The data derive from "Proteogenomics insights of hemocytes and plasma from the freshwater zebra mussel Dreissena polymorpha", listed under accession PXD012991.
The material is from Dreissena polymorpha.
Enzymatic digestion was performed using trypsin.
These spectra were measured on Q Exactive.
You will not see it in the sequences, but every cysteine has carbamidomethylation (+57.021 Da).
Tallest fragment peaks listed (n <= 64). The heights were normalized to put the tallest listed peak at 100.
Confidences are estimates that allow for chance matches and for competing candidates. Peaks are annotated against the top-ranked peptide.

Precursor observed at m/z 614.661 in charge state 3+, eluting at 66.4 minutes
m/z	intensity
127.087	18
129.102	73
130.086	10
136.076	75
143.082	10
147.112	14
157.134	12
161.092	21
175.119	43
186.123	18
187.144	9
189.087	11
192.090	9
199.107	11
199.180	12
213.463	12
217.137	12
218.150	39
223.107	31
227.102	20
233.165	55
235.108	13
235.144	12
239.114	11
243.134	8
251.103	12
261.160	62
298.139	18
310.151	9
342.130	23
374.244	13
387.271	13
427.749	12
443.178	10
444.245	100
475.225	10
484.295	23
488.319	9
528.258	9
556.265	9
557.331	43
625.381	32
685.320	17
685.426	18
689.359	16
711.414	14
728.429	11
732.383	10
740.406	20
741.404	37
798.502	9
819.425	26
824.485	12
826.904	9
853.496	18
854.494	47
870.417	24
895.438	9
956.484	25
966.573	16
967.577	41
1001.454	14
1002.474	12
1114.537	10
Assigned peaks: y4 = 444.245, y1-H2O = 129.102, y5 = 557.331, y2 = 218.150, b8 = 870.417, internal PED = 342.130, b2 = 186.123, internal PEA = 298.139, b9 = 1001.454, y6-NH3 = 711.414, y1 = 147.112, y7-NH3 = 824.485, y6 = 728.429, internal PEDT = 443.178, y1-NH3 = 130.086, b10 = 1114.537
Peptide call: GKPEDTLEMLK[+43.0058]LPEAK
Confidence: 90%
Modified residues: carbamylation on K11; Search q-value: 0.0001; Organism: Dreissena polymorpha; Precursor neutral mass: 1840.961 Da; Order taken from the database: G1-K2, P3-E8, P13-E14